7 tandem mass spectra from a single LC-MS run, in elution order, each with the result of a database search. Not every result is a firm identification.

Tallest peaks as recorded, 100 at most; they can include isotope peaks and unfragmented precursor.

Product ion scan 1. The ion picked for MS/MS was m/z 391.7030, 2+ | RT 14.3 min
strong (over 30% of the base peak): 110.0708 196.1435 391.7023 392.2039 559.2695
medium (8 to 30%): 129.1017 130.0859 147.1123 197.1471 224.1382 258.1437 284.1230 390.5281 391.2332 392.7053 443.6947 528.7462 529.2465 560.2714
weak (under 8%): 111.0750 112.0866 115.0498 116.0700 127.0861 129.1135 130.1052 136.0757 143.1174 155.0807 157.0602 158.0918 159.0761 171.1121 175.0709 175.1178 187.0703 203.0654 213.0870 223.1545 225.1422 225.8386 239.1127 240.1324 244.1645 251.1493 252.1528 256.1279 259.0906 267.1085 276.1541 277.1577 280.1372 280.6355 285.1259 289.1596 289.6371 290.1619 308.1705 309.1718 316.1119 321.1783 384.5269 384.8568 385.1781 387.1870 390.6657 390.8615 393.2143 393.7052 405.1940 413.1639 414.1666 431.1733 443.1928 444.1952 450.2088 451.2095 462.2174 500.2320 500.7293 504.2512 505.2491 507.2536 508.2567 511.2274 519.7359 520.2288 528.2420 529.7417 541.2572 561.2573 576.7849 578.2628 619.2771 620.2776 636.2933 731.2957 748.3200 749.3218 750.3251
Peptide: not identified

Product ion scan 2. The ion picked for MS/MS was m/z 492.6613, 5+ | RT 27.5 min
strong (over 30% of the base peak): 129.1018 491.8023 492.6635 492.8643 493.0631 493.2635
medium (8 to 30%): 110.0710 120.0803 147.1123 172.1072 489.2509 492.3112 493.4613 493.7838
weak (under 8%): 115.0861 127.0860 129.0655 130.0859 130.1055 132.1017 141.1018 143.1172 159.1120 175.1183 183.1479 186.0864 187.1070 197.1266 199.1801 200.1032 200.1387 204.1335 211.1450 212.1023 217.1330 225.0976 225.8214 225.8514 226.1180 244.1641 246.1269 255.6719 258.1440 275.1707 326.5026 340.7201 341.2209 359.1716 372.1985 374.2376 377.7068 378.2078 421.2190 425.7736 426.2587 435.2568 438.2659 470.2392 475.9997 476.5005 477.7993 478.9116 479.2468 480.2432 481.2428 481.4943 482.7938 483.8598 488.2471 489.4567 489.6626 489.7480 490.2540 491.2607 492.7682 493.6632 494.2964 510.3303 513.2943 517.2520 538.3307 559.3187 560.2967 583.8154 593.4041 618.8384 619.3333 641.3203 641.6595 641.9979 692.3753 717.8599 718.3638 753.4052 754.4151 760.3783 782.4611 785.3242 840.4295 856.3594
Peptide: (cam)-AAKPLPFKDPNFVHSGHGGAVAGK (75%) / AAK(cam)PLPFKDPNFVHSGHGGAVAGK (5%)
These differ only in where the modification sits.
Protein: INO80 complex subunit C (INO80C, Q6PI98); Protein positions: 77-100
Peak labels (best match):
m/z 147.1123: y1
m/z 204.1335: y2
m/z 275.1707: y3
m/z 374.2376: y4
m/z 559.3187: y7
m/z 753.4052: y9
m/z 840.4295: y10
m/z 489.2509: y11 2+
m/z 326.5026: y11 3+
m/z 717.8599: y15 2+
m/z 478.9116: y15 3+
m/z 517.2520: y16 3+
m/z 641.3203: y19 3+
m/z 129.0655: b1
m/z 200.1032: b2
m/z 538.3307: b5
m/z 782.4611: b7
m/z 513.2943: b9 2+
m/z 618.8384: b11 2+
m/z 692.3753: b12 2+
m/z 129.1018: y1-H2O
m/z 130.0859: y1-NH3
m/z 187.1070: y2-NH3
m/z 258.1440: y3-NH3
m/z 480.2432: y11-H2O 2+
m/z 172.1072: a2
m/z 492.6635: precursor 5+
m/z 183.1479: int(PL-CO)
m/z 186.0864: int(GGA)
m/z 200.1387: int(AK)
m/z 211.1450: int(PL)
m/z 212.1023: int(PN)
m/z 225.0976: int(HS)
m/z 359.1716: int(PNF)
m/z 488.2471: int(PFKD)
m/z 110.0710: imm(H)
m/z 120.0803: imm(F)
m/z 130.1055: y1-H2O isotope
m/z 479.2468: y15 3+ isotope
m/z 489.7480: y11 2+ isotope
m/z 490.2540: y11 2+ 2nd isotope
m/z 492.8643: precursor 5+ isotope
m/z 493.0631: precursor 5+ 2nd isotope
m/z 493.2635: precursor 5+ 3rd isotope
m/z 641.6595: y19 3+ isotope
m/z 641.9979: y19 3+ 2nd isotope
m/z 718.3638: y15 2+ isotope

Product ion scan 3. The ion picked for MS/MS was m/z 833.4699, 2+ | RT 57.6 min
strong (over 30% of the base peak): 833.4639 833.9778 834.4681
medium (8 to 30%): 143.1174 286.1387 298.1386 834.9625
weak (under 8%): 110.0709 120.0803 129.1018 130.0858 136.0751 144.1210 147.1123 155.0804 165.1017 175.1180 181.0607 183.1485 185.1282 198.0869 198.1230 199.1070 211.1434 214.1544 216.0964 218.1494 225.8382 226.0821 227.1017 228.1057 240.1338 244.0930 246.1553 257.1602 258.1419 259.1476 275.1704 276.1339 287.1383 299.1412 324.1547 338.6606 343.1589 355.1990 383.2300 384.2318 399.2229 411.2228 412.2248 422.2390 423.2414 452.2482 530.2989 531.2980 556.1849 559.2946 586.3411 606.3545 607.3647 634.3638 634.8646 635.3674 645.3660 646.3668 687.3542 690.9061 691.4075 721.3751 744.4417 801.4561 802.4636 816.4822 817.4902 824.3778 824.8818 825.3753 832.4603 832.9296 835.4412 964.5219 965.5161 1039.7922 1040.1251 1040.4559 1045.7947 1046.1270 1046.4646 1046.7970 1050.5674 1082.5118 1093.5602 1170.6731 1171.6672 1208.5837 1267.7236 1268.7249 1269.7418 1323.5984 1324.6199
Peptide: (cam)-LDLPPEKPLTSSLAK (60%) / LD(cam)LPPEKPLTSSLAK (15%)
These differ only in where the modification sits.
Peak labels (best match):
m/z 147.1123: y1
m/z 218.1494: y2
m/z 816.4822: y8
m/z 1170.6731: y11
m/z 1267.7236: y12
m/z 634.3638: y12 2+
m/z 690.9061: y13 2+
m/z 286.1387: b2
m/z 399.2229: b3
m/z 129.1018: y1-H2O
m/z 130.0858: y1-NH3
m/z 143.1174: a1
m/z 258.1419: a2
m/z 324.1547: int(PPE)
m/z 355.1990: int(PEK)
m/z 452.2482: int(PPEK)
m/z 144.1210: a1 isotope
m/z 259.1476: a2 isotope
m/z 634.8646: y12 2+ isotope
m/z 635.3674: y12 2+ 2nd isotope
m/z 691.4075: y13 2+ isotope
m/z 817.4902: y8 isotope
m/z 1171.6672: y11 isotope
m/z 1268.7249: y12 isotope

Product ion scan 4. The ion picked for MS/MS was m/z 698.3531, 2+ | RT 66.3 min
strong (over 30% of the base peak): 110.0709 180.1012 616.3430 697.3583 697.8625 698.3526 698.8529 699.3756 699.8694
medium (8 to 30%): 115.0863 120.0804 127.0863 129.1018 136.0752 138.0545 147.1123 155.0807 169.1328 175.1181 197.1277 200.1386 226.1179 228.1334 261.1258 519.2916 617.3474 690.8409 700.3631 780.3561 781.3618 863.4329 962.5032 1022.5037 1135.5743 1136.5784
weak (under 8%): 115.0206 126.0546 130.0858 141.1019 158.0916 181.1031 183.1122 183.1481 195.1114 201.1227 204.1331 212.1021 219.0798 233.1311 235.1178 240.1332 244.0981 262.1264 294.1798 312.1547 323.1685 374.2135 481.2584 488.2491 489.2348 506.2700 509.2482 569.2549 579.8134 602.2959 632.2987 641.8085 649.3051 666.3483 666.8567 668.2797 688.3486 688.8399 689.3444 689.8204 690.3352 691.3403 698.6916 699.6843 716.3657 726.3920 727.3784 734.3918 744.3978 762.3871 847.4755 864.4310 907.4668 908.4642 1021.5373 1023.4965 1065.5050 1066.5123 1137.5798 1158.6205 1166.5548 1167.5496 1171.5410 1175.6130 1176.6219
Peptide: LM(ox)LDYQPPQFK (90%)
Chemical formula: C65H98N14O18S; Error: +0.9 ppm; Backbone bonds with an ion: 9 of 10; Stretches of unproven order: P8-Q9
Peak labels:
m/z 147.1123: y1
m/z 294.1798: y2
m/z 519.2916: y4
m/z 616.3430: y5
m/z 744.3978: y6
m/z 907.4668: y7
m/z 1135.5743: y9
m/z 641.8085: y10 2+
m/z 261.1258: b2
m/z 374.2135: b3
m/z 489.2348: b4
m/z 780.3561: b6
m/z 129.1018: y1-H2O
m/z 130.0858: y1-NH3
m/z 727.3784: y6-NH3
m/z 197.1277: b2-CH4SO
m/z 233.1311: a2
m/z 666.3483: precursor-CH4SO 2+
m/z 698.3526: precursor 2+
m/z 323.1685: int(QPP)
m/z 120.0804: imm(F)
m/z 136.0752: imm(Y)
m/z 262.1264: b2 isotope
m/z 617.3474: y5 isotope
m/z 698.8529: precursor 2+ isotope
m/z 781.3618: b6 isotope
m/z 908.4642: y7 isotope
m/z 1136.5784: y9 isotope
m/z 1137.5798: y9 2nd isotope

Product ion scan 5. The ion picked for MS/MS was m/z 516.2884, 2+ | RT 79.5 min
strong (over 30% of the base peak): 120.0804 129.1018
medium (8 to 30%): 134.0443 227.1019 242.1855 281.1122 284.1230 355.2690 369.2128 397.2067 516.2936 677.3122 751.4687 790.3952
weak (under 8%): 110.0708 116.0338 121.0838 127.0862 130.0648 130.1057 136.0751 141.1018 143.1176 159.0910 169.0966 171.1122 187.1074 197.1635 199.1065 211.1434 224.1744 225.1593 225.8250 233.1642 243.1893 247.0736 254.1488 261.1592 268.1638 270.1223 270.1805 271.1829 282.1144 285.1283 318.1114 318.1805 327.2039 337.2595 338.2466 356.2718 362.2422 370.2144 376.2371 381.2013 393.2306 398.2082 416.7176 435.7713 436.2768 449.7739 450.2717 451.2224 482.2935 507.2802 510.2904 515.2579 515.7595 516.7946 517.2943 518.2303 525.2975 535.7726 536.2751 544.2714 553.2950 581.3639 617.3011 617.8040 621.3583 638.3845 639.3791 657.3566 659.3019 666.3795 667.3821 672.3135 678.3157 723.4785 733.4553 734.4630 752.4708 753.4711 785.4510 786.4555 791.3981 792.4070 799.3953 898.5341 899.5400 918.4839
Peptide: LKIPEGLFD (99%)
Chemical formula: C49H78N10O14; Error: -7.4 ppm; Backbone bonds with an ion: 7 of 8; Protein: Actin-like protein 6A (ACTL6A, O96019); Protein positions: 302-310; Stretches of unproven order: P4-E5
Peak labels:
m/z 134.0443: y1
m/z 281.1122: y2
m/z 677.3122: y6
m/z 790.3952: y7
m/z 918.4839: y8
m/z 242.1855: b2
m/z 355.2690: b3
m/z 581.3639: b5
m/z 638.3845: b6
m/z 751.4687: b7
m/z 376.2371: b7 2+
m/z 898.5341: b8
m/z 449.7739: b8 2+
m/z 116.0338: y1-H2O
m/z 659.3019: y6-H2O
m/z 224.1744: b2-H2O
m/z 225.1593: b2-NH3
m/z 337.2595: b3-H2O
m/z 338.2466: b3-NH3
m/z 621.3583: b6-NH3
m/z 733.4553: b7-H2O
m/z 723.4785: a7
m/z 507.2802: precursor-H2O 2+
m/z 516.2936: precursor 2+
m/z 143.1176: int(GL-CO)
m/z 171.1122: int(GL)
m/z 199.1065: int(PE-CO)
m/z 211.1434: int(IP)
m/z 227.1019: int(PE)
m/z 233.1642: int(LF-CO)
m/z 261.1592: int(LF)
m/z 284.1230: int(PEG)
m/z 318.1805: int(GLF)
m/z 397.2067: int(IPEG)
m/z 544.2714: int(PEGLF)
m/z 120.0804: imm(F)
m/z 121.0838: imm(F) isotope
m/z 243.1893: b2 isotope
m/z 282.1144: y2 isotope
m/z 285.1283: int(PEG) isotope
m/z 356.2718: b3 isotope
m/z 398.2082: int(IPEG) isotope
m/z 450.2717: b8 2+ isotope
m/z 516.7946: precursor 2+ isotope
m/z 517.2943: precursor 2+ 2nd isotope
m/z 678.3157: y6 isotope
m/z 734.4630: b7-H2O isotope
m/z 752.4708: b7 isotope
m/z 753.4711: b7 2nd isotope
m/z 791.3981: y7 isotope
m/z 792.4070: y7 2nd isotope
m/z 899.5400: b8 isotope

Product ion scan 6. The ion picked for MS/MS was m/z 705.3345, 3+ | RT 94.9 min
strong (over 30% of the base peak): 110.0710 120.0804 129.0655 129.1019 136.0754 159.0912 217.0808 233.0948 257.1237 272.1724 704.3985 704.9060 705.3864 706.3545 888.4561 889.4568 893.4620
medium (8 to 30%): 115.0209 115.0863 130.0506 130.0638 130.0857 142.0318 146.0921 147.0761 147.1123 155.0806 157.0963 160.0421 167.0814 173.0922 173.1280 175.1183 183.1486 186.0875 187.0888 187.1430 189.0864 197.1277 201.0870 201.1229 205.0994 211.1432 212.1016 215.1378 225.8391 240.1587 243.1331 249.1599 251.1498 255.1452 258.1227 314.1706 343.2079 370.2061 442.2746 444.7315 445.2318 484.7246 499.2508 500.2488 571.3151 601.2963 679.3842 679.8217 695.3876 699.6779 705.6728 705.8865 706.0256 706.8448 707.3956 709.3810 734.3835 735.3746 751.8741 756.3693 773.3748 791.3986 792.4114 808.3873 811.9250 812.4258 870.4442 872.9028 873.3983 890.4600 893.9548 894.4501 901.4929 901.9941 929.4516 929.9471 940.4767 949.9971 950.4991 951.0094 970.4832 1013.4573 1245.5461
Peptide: AGQLEAWLEMN(-nh3)PGYEVAPR (70%)
Peak labels:
m/z 175.1183: y1
m/z 272.1724: y2
m/z 343.2079: y3
m/z 442.2746: y4
m/z 571.3151: y5
m/z 734.3835: y6
m/z 791.3986: y7
m/z 888.4561: y8
m/z 444.7315: y8 2+
m/z 1245.5461: y11
m/z 679.8217: y12 2+
m/z 808.3873: y14 2+
m/z 872.9028: y15 2+
m/z 929.4516: y16 2+
m/z 129.0655: b2
m/z 257.1237: b3
m/z 370.2061: b4
m/z 499.2508: b5
m/z 756.3693: b7
m/z 255.1452: y2-NH3
m/z 870.4442: y8-H2O
m/z 484.7246: y9-NH3 2+
m/z 1013.4573: y18-NH3 2+
m/z 314.1706: int(LEA)
m/z 500.2488: int(LEAW)
m/z 136.0754: imm(Y)
m/z 159.0912: imm(W)
m/z 445.2318: y8 2+ isotope
m/z 873.3983: y15 2+ isotope
m/z 889.4568: y8 isotope
m/z 890.4600: y8 2nd isotope
m/z 929.9471: y16 2+ isotope

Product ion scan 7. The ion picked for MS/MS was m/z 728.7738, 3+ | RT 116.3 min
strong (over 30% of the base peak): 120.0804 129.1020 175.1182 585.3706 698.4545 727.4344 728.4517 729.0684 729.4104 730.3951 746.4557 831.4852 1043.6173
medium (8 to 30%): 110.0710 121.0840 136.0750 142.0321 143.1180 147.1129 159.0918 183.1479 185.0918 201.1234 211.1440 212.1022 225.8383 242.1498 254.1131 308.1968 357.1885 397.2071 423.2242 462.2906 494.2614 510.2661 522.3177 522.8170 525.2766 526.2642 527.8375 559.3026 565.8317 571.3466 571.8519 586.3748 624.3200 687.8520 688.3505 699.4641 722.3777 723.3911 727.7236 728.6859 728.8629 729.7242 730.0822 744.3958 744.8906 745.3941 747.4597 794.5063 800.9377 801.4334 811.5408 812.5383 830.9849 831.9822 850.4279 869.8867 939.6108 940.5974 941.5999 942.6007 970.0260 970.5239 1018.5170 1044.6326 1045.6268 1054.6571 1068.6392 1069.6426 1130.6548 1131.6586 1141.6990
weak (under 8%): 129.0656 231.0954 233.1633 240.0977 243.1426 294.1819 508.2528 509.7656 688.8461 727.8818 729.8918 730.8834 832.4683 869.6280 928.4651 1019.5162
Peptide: GVVKPLLSFISPSIPITFLR (85%)
Chemical formula: C106H174N24O25; Error: -3.9 ppm; Backbone bonds with an ion: 6 of 19; Stretches of unproven order: G1-S8, P12-I14, P15-L19
Peak labels:
m/z 175.1182: y1
m/z 746.4557: y6
m/z 1043.6173: y9
m/z 522.3177: y9 2+
m/z 1130.6548: y10
m/z 565.8317: y10 2+
m/z 794.5063: b8
m/z 941.5999: b9
m/z 1054.6571: b10
m/z 527.8375: b10 2+
m/z 1141.6990: b11
m/z 571.3466: b11 2+
m/z 462.2906: b9-H2O 2+
m/z 129.1020: a2
m/z 120.0804: imm(F)
m/z 121.0840: imm(F) isotope
m/z 522.8170: y9 2+ isotope
m/z 571.8519: b11 2+ isotope
m/z 747.4597: y6 isotope
m/z 942.6007: b9 isotope
m/z 1131.6586: y10 isotope

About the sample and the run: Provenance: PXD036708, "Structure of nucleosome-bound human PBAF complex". Biological source: Homo sapiens. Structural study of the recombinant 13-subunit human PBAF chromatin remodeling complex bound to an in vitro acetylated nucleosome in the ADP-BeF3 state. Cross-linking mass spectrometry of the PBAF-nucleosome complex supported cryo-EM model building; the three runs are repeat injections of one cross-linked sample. Experimental condition: strain: Expi293F; material: purified recombinant PBAF complex bound to acetylated nucleosome; treatment: DSS cross-linking with ADP-BeF3. The sample was digested using trypsin. MS instrument: Q Exactive | fragmentation: HCD.